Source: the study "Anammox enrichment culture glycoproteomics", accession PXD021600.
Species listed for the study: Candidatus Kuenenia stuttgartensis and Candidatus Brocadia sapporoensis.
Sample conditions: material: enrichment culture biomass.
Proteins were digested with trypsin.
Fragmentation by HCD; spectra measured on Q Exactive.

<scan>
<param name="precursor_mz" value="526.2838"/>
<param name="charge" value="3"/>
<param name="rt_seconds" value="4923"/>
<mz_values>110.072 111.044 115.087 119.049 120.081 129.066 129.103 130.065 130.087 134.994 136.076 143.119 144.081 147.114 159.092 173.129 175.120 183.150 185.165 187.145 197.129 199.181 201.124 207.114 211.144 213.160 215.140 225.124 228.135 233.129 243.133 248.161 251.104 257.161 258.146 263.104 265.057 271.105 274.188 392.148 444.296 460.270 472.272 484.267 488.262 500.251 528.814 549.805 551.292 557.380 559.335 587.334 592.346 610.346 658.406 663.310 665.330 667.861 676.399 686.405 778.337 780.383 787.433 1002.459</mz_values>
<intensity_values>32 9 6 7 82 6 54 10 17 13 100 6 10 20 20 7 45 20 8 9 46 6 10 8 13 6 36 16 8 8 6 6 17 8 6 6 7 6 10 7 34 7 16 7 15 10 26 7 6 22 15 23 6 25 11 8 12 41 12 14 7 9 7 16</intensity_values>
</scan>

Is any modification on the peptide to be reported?
Negative.

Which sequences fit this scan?
ELDYLRDDLGLVR
Probability: 99%
Alternatives: none found

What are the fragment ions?
136.076 → imm Y
175.120 → y1
215.140 → a2
225.124 → b2-H2O
243.133 → b2
257.161 → y2-NH3
274.188 → y2
444.296 → y4
472.272 → y8²⁺
500.251 → int(LRDD)
528.814 → y9²⁺
557.380 → y5
610.346 → y10²⁺
667.861 → y11²⁺
787.433 → y7
1002.459 → b8-H2O

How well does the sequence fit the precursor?
The m/z calculates to 526.2825, so the error is +2.5 ppm.

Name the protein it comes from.
Hydrazine synthase subunit beta (kuste2859, Q1Q0T4, Kuenenia stuttgartiensis), residues 331 to 343; the same sequence is also encoded elsewhere (other genes: 2).

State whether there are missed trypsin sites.
Missed after R6; count 1.